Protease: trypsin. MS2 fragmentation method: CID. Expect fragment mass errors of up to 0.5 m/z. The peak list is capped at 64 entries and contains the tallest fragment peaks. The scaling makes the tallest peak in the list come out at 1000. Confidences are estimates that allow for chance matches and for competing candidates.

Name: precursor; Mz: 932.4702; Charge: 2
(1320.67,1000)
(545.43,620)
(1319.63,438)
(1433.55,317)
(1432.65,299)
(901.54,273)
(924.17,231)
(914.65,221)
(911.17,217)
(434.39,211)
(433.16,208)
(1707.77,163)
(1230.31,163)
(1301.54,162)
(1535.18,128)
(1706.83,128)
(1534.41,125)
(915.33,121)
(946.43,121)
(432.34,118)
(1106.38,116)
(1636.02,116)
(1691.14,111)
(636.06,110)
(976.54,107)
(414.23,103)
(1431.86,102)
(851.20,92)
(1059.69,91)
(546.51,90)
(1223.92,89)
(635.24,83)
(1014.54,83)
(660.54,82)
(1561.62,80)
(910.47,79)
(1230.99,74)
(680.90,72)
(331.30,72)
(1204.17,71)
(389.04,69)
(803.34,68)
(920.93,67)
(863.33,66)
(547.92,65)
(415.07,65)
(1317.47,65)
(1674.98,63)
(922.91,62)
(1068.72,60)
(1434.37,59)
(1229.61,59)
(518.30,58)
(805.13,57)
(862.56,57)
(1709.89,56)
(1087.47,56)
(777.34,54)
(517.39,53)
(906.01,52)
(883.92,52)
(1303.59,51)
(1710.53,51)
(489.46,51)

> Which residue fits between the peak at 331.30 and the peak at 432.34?
The spacing comes out at 101.04. That corresponds to threonine (T), residue mass 101.05.

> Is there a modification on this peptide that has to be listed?
Yes. Present: a TMT 6/10/11-plex tag on the N-terminus and carbamidomethylation on C5.

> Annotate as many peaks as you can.
b1 (331.30); b2-H2O (414.23); b2 (432.34); y3 (433.16); a3 (517.39); b3 (545.43); b3 M+1 (546.51); y5 (635.24); y12++ (660.54); y8-NH3 (901.54); b7 (946.43); b8 (1059.69); b10 (1229.61); y12-H2O (1301.54); y12 (1319.63); b12 (1431.86); y13 (1432.65); y13 M+1 (1433.55)

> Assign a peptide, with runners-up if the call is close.
* [+229.1629]-TTLPC[+57.0215]SGLGISDEER (high, 99%)

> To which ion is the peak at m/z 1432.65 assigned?
Ion: y13. m/z: 1432.65. Corresponds to the last 13 residues (LPCSGLGISDEER), charge 1+.

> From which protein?
NFX1-type zinc finger-containing protein 1 (Znfx1, Q8R151, Mus musculus), residues 1809 to 1823.

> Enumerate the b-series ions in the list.
b1, b2, b3, b7, b8, b10 and b12.

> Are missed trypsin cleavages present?
Zero missed sites.